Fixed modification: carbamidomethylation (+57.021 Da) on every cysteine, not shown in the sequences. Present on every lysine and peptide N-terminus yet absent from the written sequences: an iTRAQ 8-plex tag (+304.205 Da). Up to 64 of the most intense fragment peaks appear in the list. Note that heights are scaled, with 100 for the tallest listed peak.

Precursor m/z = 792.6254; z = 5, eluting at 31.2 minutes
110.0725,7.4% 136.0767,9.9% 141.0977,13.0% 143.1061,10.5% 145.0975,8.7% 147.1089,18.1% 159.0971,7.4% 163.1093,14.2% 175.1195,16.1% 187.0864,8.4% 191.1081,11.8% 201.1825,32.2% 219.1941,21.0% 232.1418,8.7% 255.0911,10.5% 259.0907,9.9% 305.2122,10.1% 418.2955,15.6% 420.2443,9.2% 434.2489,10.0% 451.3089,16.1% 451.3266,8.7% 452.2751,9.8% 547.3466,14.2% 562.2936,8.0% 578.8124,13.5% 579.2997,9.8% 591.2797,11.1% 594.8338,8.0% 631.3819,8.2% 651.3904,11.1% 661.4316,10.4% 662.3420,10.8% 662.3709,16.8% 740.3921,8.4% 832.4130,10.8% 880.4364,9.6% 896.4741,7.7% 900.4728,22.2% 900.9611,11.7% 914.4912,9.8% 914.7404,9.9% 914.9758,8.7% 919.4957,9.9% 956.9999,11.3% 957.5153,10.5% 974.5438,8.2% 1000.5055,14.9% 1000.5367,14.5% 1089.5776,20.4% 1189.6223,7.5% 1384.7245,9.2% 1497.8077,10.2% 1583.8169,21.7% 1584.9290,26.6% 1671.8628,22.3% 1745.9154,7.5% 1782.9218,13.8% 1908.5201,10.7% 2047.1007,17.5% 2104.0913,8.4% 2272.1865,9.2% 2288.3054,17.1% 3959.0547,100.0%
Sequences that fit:
1. LEDEKPDRIENVLQSSLIDRPAGAISSQNR (90%)
Modifications: only the fixed ones
Elemental formula: C154[13C]14H284N50[15N]2O57
Theoretical neutral mass: 3958.1333 Da
Matched intensity: 30%
Bonds covered: 14 of 29
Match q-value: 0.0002
Protein match: GB1/RHD3-type G domain-containing protein (Ahy_A04g020901, A0A445DIT1)
Protein positions: 655-684
Precursor neutral mass: 3958.091 Da
Order not shown by the fragments: E4-N11, I18-D19, P21-A22, G23-I25, S26-N29
Matched peaks:
175.1195  y1+
305.2122  cleaved tag
418.2955  b1+
547.3466  b2+
578.8124  y11++
591.2797  y5+
662.3709  b3+
740.3921  y14-H2O++
832.4130  y8+
900.4728  y17++
956.9999  y18++
974.5438  b11++
1000.5055  y10+
1384.7245  y13+
1497.8077  y14+
1671.8628  y16+
1782.9218  y17-NH3+
2047.1007  b12+
2288.3054  b14+

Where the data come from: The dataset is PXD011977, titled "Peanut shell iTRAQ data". Sample organism: Arachis hypogaea. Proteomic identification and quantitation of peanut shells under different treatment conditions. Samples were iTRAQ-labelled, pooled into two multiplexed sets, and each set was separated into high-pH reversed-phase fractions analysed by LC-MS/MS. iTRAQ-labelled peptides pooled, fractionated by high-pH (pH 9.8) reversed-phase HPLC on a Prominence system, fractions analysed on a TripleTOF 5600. Sample details: run type: fraction series; material: shell; extract: high-pH reversed-phase peptide fraction; itraq channels: mixed treatment conditions. Proteins were cut into peptides with trypsin. The measurements were made on TripleTOF 5600.